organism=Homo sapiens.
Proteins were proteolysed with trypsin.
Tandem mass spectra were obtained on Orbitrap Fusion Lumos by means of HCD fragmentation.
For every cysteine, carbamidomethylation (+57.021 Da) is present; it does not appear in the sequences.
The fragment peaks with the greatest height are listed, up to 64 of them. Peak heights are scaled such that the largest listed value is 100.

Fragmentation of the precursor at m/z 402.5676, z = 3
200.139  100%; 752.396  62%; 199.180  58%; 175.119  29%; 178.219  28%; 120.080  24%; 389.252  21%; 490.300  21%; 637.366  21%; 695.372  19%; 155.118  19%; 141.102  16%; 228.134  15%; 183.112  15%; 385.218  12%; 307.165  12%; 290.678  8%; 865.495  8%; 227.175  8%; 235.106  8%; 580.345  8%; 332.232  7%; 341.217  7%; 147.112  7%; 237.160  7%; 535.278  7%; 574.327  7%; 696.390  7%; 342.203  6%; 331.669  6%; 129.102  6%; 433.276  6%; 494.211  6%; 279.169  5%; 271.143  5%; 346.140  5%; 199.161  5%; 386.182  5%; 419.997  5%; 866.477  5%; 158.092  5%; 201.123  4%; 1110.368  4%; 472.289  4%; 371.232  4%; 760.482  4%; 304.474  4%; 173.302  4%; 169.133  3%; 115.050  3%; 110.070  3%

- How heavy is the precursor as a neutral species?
  1204.681 Da, the result of (m/z minus 1.00728) times 3.

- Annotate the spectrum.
  F immonium 120.080; y1-H2O 129.102; y1 147.112; internal-IL-CO 199.180; a2 200.139; internal-IL 227.175; b2 228.134; b3 341.217; internal-LID 342.203; y2 389.252; y3-H2O 472.289; y3 490.300; y4 637.366; y5 752.396

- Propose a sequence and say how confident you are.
  1) NILIDFTK[+114.0429]K - very high, 99%

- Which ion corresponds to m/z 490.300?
  m/z 490.300: y3, the last 3 residues (TKK), charge 1+.

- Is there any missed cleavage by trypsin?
  Zero missed sites.

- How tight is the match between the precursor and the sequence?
  The deviation from the calculated m/z of 402.5678 is -0.5 ppm.

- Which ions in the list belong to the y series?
  y1, y2, y3, y4 and y5.